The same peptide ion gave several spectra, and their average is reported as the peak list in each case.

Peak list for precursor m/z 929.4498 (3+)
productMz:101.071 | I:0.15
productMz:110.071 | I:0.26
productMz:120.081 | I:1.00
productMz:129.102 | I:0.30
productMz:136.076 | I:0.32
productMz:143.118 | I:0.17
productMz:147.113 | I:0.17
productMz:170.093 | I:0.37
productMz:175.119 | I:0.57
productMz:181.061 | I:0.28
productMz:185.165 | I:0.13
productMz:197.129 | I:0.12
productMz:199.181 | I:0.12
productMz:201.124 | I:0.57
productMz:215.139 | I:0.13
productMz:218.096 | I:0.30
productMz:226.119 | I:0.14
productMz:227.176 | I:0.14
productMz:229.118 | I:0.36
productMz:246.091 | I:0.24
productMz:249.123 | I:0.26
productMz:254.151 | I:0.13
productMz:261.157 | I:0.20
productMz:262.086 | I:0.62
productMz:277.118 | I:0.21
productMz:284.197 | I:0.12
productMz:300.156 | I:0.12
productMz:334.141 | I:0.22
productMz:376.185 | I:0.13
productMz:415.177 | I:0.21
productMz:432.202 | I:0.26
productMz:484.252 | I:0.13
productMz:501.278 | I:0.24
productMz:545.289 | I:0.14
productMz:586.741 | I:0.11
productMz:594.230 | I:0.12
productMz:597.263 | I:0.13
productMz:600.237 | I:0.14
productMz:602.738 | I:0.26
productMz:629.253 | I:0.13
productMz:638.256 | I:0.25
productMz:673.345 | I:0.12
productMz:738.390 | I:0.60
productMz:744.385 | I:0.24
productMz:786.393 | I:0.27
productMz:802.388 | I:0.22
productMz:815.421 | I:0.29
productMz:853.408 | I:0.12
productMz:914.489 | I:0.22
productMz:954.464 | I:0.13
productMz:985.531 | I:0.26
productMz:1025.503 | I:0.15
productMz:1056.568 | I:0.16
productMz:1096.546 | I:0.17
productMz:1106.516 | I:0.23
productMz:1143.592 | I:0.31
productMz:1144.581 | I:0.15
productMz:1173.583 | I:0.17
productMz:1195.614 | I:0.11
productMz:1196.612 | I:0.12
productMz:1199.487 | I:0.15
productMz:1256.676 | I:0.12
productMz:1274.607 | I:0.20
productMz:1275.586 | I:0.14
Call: QFHEANNM(+15.99)TDALAALSAAVAAQLPC(+57.02)R
Confidence: almost certain, 99%
Alternatives: none found
PTMs: oxidation on M8 and carbamidomethylation on C25; Elemental formula: C117H188N36O39S2; Protein match: Aminopeptidase N (pepN, P04825); Organism: Escherichia coli; Residues whose order the peaks leave open: Q1-D10, L12-A14, P24-C25
Fragment assignments: 175.119: y1, 432.202: y3, 545.289: y4, 673.345: y5, 744.385: y6, 815.421: y7, 914.489: y8, 985.531: y9, 1056.568: y10, 1143.592: y11, 1256.676: y12, 602.738: b10^2+, 638.256: b11^2+, 415.177: y3-NH3, 594.230: b10-NH3^2+, 629.253: b11-H2O^2+, 101.071: a1, 300.156: int. DAL, 110.071: imm(H), 120.081: imm(F), 1144.581: y11 iso1

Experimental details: Sample source (organism): Escherichia coli. Ion dissociation was performed by HCD.